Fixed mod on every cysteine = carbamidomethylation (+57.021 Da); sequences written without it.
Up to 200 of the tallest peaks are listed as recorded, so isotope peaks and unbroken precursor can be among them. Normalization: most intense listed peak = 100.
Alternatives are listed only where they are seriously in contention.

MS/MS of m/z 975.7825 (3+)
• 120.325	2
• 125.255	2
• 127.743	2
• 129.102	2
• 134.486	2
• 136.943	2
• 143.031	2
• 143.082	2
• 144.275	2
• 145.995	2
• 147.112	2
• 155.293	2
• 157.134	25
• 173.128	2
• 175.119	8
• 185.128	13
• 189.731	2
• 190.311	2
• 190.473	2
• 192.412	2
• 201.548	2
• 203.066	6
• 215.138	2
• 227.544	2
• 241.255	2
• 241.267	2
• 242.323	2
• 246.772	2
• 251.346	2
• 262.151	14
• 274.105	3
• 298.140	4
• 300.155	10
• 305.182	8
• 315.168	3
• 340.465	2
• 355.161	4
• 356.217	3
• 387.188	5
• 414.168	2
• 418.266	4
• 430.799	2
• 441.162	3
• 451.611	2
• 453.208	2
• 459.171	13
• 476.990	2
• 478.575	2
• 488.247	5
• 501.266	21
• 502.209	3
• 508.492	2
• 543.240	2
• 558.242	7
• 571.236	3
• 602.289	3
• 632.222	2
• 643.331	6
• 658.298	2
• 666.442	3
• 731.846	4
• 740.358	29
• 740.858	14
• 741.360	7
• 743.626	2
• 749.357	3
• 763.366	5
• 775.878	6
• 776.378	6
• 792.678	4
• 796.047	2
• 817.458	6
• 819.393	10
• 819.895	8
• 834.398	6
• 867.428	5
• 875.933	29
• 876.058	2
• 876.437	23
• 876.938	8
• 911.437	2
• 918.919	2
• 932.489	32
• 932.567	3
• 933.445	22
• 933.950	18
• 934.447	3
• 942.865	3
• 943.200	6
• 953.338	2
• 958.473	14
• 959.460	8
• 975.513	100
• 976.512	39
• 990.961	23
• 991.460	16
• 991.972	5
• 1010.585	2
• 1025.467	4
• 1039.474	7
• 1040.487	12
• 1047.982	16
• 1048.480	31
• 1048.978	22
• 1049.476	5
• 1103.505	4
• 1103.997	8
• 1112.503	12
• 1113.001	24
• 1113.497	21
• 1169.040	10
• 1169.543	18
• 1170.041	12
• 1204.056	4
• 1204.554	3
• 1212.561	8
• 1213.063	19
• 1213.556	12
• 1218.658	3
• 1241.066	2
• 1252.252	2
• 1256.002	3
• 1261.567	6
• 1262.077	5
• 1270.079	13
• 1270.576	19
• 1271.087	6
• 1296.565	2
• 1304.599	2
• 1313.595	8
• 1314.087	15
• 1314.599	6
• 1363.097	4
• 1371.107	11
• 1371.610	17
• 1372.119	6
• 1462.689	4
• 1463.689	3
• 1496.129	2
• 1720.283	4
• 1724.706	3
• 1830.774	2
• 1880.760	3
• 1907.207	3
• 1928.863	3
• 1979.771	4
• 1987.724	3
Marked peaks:
175.12 y1
262.15 y2
488.25 y4
602.29 y5
749.36 y6
1040.49 y9
1169.54 y10
740.36 y13 2+
775.88 y14 2+
819.39 y15 2+
875.93 y16 2+
933.45 y17 2+
990.96 y18 2+
1047.98 y19 2+
1112.50 y20 2+
1169.04 y21 2+
1212.56 y22 2+
1270.08 y23 2+
1313.60 y24 2+
876.06 y24 3+
1371.11 y25 2+
185.13 b2
300.16 b3
387.19 b4
502.21 b5
1462.69 y13-NH3
731.85 y13-NH3 2+
867.43 y16-NH3 2+
1039.47 y19-NH3 2+
1103.51 y20-H2O 2+
1104.00 y20-NH3 2+
1204.06 y22-NH3 2+
1261.57 y23-NH3 2+
571.24 b6-H2O
157.13 a2
203.07 int(DS)
740.86 y13 2+ M+1
741.36 y13 2+ M+2
776.38 y14 2+ M+1
819.90 y15 2+ M+1
876.44 y16 2+ M+1
876.94 y16 2+ M+2
933.95 y17 2+ M+1
934.45 y17 2+ M+2
991.46 y18 2+ M+1
1048.48 y19 2+ M+1
1048.98 y19 2+ M+2
1049.48 y19 2+ M+3
1113.00 y20 2+ M+1
1113.50 y20 2+ M+2
1204.55 y22-NH3 2+ M+1
1213.06 y22 2+ M+1
1213.56 y22 2+ M+2
1262.08 y23-NH3 2+ M+1
1270.58 y23 2+ M+1
1271.09 y23 2+ M+2
1314.09 y24 2+ M+1
1314.60 y24 2+ M+2
1371.61 y25 2+ M+1
1372.12 y25 2+ M+2
1463.69 y13-NH3 M+1
ID: ALDSN[+0.9840]SLENDDLSAPGREPGHFNPESR (99%)
Modifications: deamidation on N5; Theoretical neutral mass: 2924.3173 Da; Mass error: +2.9 ppm; Protein's organism: Homo sapiens; Stretches of unproven order: A1-L2, P15-R17, P19-H21, P24-E25

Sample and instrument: The sample was taken from Homo sapiens. The sample: clinical group: histologically normal; time: adult; material: CD4+ T cells; extract: basic reversed-phase peptide fractionation; method: basic reversed-phase fractionation, LTQ Orbitrap Elite; fraction: 23. The protein sample was treated with trypsin for digestion. The experiment used HCD for fragmentation.